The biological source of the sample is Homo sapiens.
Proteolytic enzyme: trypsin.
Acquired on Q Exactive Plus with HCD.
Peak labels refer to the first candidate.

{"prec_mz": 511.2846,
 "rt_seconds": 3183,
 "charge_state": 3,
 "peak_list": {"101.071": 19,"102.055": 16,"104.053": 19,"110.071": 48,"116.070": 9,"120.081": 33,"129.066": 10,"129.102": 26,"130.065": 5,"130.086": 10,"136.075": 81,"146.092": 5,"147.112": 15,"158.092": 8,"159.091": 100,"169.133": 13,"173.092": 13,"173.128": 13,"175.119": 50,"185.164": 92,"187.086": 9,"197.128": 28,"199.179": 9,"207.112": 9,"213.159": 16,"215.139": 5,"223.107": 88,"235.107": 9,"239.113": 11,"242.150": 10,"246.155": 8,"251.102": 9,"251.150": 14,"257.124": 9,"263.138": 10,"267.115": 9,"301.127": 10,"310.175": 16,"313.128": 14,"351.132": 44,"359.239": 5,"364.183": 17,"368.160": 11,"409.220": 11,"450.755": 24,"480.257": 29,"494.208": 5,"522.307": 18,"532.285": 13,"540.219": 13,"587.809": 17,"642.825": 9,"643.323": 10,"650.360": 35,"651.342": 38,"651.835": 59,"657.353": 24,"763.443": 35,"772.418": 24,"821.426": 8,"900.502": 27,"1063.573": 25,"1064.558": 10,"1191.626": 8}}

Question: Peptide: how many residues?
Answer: Number of residues: 12.

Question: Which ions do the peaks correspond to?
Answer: 175.12 [y1 +R], 246.16 [y2 +A], 359.24 [y3 +L], 522.31 [y4 +Y], 650.36 [y5 +Q], 763.44 [y6 +L], 900.50 [y7 +H], 450.76 [y7++], 1063.57 [y8 +Y], 532.29 [y8++], 1191.63 [y9 +Q], 213.16 [b2 +VI], 158.09 [y1-NH3], 587.81 [y9-NH3++], 651.84 [y10-NH3++], 185.16 [a2], 242.15 [IQ internal], 251.15 [HL internal], 257.12 [QQ internal], 301.13 [YH internal], 101.07 [immonium Q], 110.07 [immonium H], 136.08 [immonium Y]

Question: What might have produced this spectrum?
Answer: VIQQYHLQYLAR
Confidence in the match: secure

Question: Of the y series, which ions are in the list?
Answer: y1, y2, y3, y4, y5, y6, y7, y8 and y9.

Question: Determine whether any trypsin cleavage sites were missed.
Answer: No missed sites.

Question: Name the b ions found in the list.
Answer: b2.